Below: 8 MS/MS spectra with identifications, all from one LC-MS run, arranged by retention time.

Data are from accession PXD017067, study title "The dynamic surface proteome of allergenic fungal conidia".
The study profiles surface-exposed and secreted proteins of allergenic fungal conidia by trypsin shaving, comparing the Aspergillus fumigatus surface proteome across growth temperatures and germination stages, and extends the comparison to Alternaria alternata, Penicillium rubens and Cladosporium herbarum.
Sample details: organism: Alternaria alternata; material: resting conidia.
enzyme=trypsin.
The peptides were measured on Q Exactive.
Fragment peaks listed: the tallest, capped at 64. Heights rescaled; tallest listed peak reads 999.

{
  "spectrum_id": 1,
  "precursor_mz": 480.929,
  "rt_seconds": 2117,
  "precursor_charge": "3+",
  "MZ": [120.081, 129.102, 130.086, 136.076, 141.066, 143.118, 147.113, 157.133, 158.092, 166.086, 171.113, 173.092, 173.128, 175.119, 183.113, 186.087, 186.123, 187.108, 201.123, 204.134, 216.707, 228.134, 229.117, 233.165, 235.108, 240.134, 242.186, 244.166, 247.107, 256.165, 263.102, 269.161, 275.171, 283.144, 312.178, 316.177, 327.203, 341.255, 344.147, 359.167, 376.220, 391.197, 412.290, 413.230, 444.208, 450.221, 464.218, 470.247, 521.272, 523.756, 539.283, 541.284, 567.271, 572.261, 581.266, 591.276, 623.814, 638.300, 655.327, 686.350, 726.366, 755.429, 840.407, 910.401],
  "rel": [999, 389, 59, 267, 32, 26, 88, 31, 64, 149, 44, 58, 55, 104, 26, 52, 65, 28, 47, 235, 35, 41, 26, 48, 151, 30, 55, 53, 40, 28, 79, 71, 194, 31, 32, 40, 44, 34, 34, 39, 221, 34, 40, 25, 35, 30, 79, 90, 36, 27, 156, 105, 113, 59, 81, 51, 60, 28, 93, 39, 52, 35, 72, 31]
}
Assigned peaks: y1 +K at 147.11 | y2 +G at 204.13 | y3 +A at 275.17 | y4 +T at 376.22 | y5 +Y at 539.28 | y6 +F at 686.35 | b2 +LK at 242.19 | b3 +V at 341.26 | b4 +A at 412.29 | b7 +LDD at 755.43 | y1-H2O at 129.10 | y1-NH3 at 130.09 | y2-H2O at 186.12 | y2-NH3 at 187.11 | y5-H2O at 521.27 | VA-CO internal at 143.12 | VA internal at 171.11 | TA internal at 173.09 | LD-CO internal at 201.12 | LD internal at 229.12 | DF-CO internal at 235.11 | DF internal at 263.10 | LDD internal at 344.15 | immonium F at 120.08 | immonium Y at 136.08
Candidate sequences:
  LKVALDDFYTAGK (99%)
Modified residues: none
Theoretical neutral mass: 1439.7660 Da
Stretches of unproven order: L1-K2, L5-D7
Likely also present: AEKDFIDFINANAGTHR [z=4] - y1 at 175.12 | y2 at 312.18 | b4 at 444.21 | y4 at 470.25 | y5 at 541.28 | b5 at 591.28 | y6 at 655.33 | y7 at 726.37 | y8 at 840.41

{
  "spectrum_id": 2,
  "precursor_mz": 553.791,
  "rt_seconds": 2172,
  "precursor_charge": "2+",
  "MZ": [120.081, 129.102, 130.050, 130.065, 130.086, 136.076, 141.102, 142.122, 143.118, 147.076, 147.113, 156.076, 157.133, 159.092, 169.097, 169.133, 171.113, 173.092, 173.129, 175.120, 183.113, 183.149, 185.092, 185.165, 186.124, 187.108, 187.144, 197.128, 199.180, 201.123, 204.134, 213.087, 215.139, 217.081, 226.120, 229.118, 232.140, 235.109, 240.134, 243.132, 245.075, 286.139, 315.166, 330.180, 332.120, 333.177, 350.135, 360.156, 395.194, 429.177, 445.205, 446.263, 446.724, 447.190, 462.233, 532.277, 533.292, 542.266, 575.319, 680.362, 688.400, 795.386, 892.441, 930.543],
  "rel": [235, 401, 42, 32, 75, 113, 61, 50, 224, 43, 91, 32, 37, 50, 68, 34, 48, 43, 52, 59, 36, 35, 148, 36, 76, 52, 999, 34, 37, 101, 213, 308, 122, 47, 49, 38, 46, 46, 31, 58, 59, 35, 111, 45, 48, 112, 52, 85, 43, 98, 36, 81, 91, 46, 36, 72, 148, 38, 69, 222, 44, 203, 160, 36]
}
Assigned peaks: y1 +K at 147.11 | y2 +G at 204.13 | y3 +E at 333.18 | y4 +L at 446.26 | y5 +S at 533.29 | y6 +F at 680.36 | y7 +D at 795.39 | y8 +P at 892.44 | y8++ at 446.72 | b2 +TL at 215.14 | y1-H2O at 129.10 | y1-NH3 at 130.09 | y2-H2O at 186.12 | y2-NH3 at 187.11 | y3-H2O at 315.17 | b2-H2O at 197.13 | a2 at 187.14 | SL-CO internal at 173.13 | SL-H2O internal at 183.11 | PD-CO internal at 185.09 | SL internal at 201.12 | PD internal at 213.09 | FS internal at 235.11 | LE internal at 243.13 | DFS internal at 350.14 | PDF internal at 360.16 | PDFS internal at 447.19 | immonium F at 120.08
Candidate sequences:
  TLPDFSLEGK (99%)
Modified residues: none
Theoretical neutral mass: 1105.5655 Da
Stretches of unproven order: T1-L2

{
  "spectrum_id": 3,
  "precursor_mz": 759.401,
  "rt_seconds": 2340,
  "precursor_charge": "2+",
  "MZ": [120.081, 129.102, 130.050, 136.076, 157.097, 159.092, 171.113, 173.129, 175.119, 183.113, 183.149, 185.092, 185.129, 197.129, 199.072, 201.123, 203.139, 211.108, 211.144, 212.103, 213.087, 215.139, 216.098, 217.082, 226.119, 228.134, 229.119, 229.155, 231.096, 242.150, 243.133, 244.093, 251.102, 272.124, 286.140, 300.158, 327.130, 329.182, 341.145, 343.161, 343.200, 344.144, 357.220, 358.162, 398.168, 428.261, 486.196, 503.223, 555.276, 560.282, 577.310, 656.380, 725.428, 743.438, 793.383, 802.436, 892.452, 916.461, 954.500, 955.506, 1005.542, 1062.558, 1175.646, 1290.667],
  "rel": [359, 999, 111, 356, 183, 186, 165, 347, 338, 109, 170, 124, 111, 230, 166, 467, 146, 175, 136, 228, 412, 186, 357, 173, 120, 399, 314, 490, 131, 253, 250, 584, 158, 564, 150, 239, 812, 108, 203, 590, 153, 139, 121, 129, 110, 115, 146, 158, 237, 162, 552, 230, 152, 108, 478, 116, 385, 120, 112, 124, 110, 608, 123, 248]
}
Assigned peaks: y1 +R at 175.12 | y5 at 577.31 | y7 +SE at 793.38 | y8 +V at 892.45 | y9 +L at 1005.54 | y10 +G at 1062.56 | y11 +I at 1175.65 | y12 +D at 1290.67 | b2 +VQ at 228.13 | b3 +D at 343.16 | y5-NH3 at 560.28 | b2-NH3 at 211.11 | DIG internal at 286.14 | immonium F at 120.08
Candidate sequences:
  VQDIGLVSEPFSAR (99%)
Modified residues: none
Theoretical neutral mass: 1516.7886 Da
Stretches of unproven order: V1-Q2, S8-E9, P10-A13

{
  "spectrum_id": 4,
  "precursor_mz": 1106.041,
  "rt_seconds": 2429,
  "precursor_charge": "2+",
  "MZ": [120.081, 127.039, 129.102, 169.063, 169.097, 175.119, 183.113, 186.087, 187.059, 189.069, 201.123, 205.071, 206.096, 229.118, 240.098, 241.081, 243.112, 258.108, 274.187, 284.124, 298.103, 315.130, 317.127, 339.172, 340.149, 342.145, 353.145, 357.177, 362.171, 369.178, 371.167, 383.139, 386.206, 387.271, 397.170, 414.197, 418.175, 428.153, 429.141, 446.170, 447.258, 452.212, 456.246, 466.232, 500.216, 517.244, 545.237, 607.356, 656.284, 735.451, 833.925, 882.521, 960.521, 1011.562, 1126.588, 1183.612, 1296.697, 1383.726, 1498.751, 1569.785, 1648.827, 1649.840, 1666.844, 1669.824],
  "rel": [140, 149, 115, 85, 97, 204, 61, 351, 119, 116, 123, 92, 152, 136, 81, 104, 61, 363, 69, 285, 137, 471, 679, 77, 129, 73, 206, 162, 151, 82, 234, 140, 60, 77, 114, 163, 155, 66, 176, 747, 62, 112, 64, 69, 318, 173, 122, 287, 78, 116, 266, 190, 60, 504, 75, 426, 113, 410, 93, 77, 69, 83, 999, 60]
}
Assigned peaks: y1 +R at 175.12 | y2 +V at 274.19 | y3 +I at 387.27 | y5 +GY at 607.36 | y6 +K at 735.45 | y7 +F at 882.52 | y8 +E at 1011.56 | y9 +D at 1126.59 | y10 +G at 1183.61 | y11 +I at 1296.70 | y12 +S at 1383.73 | y13 +D at 1498.75 | y14 +A at 1569.79 | y15 +P at 1666.84 | y15++ at 833.93 | b2 +MG at 189.07 | b3 +Q at 317.13 | b4 +E at 446.17 | b5 +V at 545.24 | y15-H2O at 1648.83 | b4-NH3 at 429.14 | a4 at 418.18 | a5 at 517.24 | PA internal at 169.10 | SI-H2O internal at 183.11 | GQ internal at 186.09 | SI internal at 201.12 | EV internal at 229.12 | QE-H2O internal at 240.10 | QE internal at 258.11 | PAD internal at 284.12 | GQE internal at 315.13 | QEV internal at 357.18 | GQEV internal at 414.20 | immonium F at 120.08 | y15-H2O isotope at 1649.84
Candidate sequences:
  MGQEVPADSIGDEFKGYIVR (99%)
Modified residues: none
Theoretical neutral mass: 2210.0678 Da
Stretches of unproven order: M1-G2, G16-Y17

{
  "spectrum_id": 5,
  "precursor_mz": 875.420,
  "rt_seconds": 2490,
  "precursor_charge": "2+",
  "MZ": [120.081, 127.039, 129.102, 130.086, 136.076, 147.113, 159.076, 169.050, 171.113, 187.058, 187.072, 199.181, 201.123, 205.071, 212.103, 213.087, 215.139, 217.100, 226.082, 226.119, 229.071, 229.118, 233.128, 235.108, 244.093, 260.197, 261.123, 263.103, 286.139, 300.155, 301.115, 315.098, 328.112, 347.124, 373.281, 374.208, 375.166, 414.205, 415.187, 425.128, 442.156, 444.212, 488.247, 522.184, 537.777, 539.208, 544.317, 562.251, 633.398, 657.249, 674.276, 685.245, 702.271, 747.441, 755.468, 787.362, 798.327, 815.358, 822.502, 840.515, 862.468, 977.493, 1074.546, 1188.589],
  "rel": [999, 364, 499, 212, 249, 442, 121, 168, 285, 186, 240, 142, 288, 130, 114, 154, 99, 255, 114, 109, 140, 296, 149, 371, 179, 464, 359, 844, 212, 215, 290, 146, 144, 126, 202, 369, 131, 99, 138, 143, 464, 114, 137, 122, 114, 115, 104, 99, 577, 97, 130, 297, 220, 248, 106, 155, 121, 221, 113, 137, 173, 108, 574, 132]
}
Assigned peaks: y1 +K at 147.11 | y2 +I at 260.20 | y3 +I at 373.28 | y5 +PY at 633.40 | y6 +N at 747.44 | y7 +D at 862.47 | y8 +D at 977.49 | y9 +P at 1074.55 | y9++ at 537.78 | y10 +N at 1188.59 | b2 +FD at 263.10 | b5 +LGE at 562.25 | y1-H2O at 129.10 | y1-NH3 at 130.09 | a2 at 235.11 | DLG internal at 286.14 | LGE internal at 300.16 | GEN internal at 301.12 | PDD internal at 328.11 | PYI internal at 374.21 | NPY internal at 375.17 | NPDD internal at 442.16 | NPYI internal at 488.25 | PDDNP internal at 539.21 | PDDNPY internal at 702.27 | immonium F at 120.08 | immonium Y at 136.08
Candidate sequences:
  FDLGENPDDNPYIIK (99%)
Modified residues: none
Theoretical neutral mass: 1748.8257 Da
Stretches of unproven order: F1-D2, L3-E5, P11-Y12

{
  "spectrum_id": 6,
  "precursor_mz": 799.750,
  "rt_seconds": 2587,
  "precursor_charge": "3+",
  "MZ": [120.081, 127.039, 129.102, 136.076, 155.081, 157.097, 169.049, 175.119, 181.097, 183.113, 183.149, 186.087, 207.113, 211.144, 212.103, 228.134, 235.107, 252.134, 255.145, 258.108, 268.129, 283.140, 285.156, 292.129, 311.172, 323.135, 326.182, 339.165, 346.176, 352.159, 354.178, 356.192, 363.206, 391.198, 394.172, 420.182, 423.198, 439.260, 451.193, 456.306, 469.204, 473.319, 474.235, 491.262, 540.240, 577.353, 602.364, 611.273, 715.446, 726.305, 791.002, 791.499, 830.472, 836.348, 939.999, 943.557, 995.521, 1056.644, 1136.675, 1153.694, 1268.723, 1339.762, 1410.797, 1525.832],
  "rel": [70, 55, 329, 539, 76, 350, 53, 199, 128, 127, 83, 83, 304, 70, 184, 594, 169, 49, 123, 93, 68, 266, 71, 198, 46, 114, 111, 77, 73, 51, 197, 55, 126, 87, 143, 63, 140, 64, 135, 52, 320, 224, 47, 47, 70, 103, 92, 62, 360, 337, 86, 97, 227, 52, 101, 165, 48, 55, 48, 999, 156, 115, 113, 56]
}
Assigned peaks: y1 +R at 175.12 | y4 +GLK at 473.32 | y5 +E at 602.36 | y6 +L at 715.45 | y7 +D at 830.47 | y8 +L at 943.56 | y9 +L at 1056.64 | y10 +P at 1153.69 | y10++ at 577.35 | y11 +D at 1268.72 | y12 +A at 1339.76 | y13 +A at 1410.80 | y14 +D at 1525.83 | y19++ at 940.00 | b2 +GV at 157.10 | b3 +A at 228.13 | b4 +Y at 391.20 | y10-NH3 at 1136.68 | y20-NH3++ at 995.52 | a2 at 129.10 | a4 at 363.21 | PG internal at 155.08 | PL-CO internal at 183.15 | GGA internal at 186.09 | AY-CO internal at 207.11 | PL internal at 211.14 | PGG internal at 212.10 | AY internal at 235.11 | AAD internal at 258.11 | QPG internal at 283.14 | YQ internal at 292.13 | PGGAA internal at 354.18 | PGGAAD internal at 469.20 | immonium Y at 136.08
Candidate sequences:
  GVAYQPGGAADAADPLLDLEGLKR (99%)
Modified residues: none
Theoretical neutral mass: 2396.2336 Da
Stretches of unproven order: G1-V2, P6-A10, G21-K23

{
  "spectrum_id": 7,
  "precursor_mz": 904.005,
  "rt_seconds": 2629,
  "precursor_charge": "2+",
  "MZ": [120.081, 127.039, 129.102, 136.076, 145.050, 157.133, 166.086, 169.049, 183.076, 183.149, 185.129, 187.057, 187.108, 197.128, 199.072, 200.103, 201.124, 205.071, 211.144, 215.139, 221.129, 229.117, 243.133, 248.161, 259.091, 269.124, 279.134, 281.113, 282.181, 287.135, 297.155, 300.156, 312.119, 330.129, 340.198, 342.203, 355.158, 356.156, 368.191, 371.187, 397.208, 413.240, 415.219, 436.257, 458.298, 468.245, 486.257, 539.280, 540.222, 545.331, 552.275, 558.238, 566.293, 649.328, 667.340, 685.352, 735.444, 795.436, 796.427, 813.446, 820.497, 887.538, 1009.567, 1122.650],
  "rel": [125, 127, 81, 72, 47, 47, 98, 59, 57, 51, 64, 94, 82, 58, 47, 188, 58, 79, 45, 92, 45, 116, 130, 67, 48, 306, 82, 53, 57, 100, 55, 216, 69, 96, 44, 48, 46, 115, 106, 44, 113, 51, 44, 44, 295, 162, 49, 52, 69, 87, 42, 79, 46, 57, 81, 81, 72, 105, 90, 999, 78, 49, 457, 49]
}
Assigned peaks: y2 +TK at 248.16 | y4 +PL at 458.30 | y5 +S at 545.33 | y8 +PGN at 813.45 | y10 +PV at 1009.57 | y11 +I at 1122.65 | b2 +AQ at 200.10 | b3 +S at 287.14 | b7 at 685.35 | y1-H2O at 129.10 | y8-H2O at 795.44 | y8-NH3 at 796.43 | b2-NH3 at 183.08 | b3-H2O at 269.12 | b4-H2O at 368.19 | b7-H2O at 667.34 | AI-CO internal at 157.13 | IP-CO internal at 183.15 | AI internal at 185.13 | SV internal at 187.11 | PV internal at 197.13 | LD-CO internal at 201.12 | IP internal at 211.14 | LT internal at 215.14 | LD internal at 229.12 | AIP internal at 282.18 | LDA internal at 300.16 | PGNS internal at 356.16 | DAIP internal at 397.21 | LDAI internal at 413.24 | SVLD internal at 415.22 | PVPGNS internal at 552.28 | PGNSPL internal at 566.29
Candidate sequences:
  AQSVLDAIPVPGNSPLTK (90%)
Modified residues: none
Theoretical neutral mass: 1805.9887 Da
Stretches of unproven order: A1-Q2, V4-A7, P9-V10, P11-N13, P15-L16, T17-K18

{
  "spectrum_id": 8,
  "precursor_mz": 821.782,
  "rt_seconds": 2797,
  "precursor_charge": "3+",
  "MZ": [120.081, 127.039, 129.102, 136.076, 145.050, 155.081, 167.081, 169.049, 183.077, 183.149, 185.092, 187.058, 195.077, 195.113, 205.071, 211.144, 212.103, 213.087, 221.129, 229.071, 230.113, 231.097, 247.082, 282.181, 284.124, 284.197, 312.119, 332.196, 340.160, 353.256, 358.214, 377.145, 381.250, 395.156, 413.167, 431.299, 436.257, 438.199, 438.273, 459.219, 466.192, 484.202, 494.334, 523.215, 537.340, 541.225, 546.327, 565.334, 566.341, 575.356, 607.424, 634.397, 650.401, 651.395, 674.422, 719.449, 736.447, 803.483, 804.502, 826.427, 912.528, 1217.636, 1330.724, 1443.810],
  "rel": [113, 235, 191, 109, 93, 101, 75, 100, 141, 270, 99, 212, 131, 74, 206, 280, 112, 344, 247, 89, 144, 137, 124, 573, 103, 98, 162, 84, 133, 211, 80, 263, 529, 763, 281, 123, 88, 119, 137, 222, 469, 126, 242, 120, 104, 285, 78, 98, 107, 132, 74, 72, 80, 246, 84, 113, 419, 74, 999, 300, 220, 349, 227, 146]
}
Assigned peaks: y4 at 431.30 | y5 +D at 546.33 | y6 +K at 674.42 | y11 at 1217.64 | y12 +L at 1330.72 | y13 +I at 1443.81 | y17++ at 912.53 | b2 +[-17.0265]-QA at 183.08 | b3 +E at 312.12 | b4 +T at 413.17 | b5 +A at 484.20 | b6 +G at 541.23 | y1-H2O at 129.10 | b4-H2O at 395.16 | b5-H2O at 466.19 | b6-H2O at 523.22 | a2 at 155.08 | a3 at 284.12 | TAG-H2O internal at 212.10 | TAG internal at 230.11 | PLA internal at 282.18 | LAV internal at 284.20 | VPLA internal at 381.25 | PLAVI internal at 494.33
Candidate sequences:
  [-17.0265]-QAETAGVPLAVILGEDELKDGKVK (99%)
Modified residues: cyclisation to pyroglutamate on the N-terminus
Theoretical neutral mass: 2462.3268 Da
Stretches of unproven order: Q1-A2, P8-V11, G14-L18, G21-K24